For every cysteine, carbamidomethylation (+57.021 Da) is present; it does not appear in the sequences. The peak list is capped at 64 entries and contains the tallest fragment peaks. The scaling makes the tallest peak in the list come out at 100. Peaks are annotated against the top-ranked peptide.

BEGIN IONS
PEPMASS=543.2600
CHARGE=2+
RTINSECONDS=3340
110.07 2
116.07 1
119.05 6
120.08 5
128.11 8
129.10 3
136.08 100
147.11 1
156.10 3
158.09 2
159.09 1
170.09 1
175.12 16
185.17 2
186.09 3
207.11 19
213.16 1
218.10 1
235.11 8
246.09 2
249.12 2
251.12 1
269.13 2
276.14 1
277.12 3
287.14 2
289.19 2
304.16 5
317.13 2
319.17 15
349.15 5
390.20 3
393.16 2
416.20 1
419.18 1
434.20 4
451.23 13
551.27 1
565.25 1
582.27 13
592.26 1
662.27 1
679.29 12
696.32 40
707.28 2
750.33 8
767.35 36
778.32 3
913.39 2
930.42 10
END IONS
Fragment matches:
* 175.12 = y1 +R
* 304.16 = y2 +E
* 451.23 = y3 +F
* 582.27 = y4 +M
* 696.32 = y5 +N
* 767.35 = y6 +A
* 930.42 = y7 +Y
* 156.10 = b1 +[Acetyl]-L
* 319.17 = b2 +Y
* 390.20 = b3 +A
* 158.09 = y1-NH3
* 287.14 = y2-NH3
* 434.20 = y3-NH3
* 565.25 = y4-NH3
* 679.29 = y5-NH3
* 750.33 = y6-NH3
* 913.39 = y7-NH3
* 128.11 = a1
* 186.09 = internal AN
* 207.11 = internal YA-CO
* 218.10 = internal NM-CO
* 235.11 = internal YA
* 246.09 = internal NM
* 249.12 = internal FE-CO
* 277.12 = internal FE
* 317.13 = internal ANM
* 349.15 = internal YAN
* 393.16 = internal NMF
* 120.08 = immonium F
* 136.08 = immonium Y
Match: [Acetyl]-LYANMFER [0.99]
Modifications: acetylation on the N-terminus
Chemical formula: C49H72N12O14S
Mass error: +3.9 ppm
From protein: Peptidyl-prolyl cis-trans isomerase FKBP4 (FKBP4, Q02790)
Location: 410-417
Organism: Homo sapiens

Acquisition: Organism(s): Homo sapiens. Protease: trypsin. Dissociation method: HCD.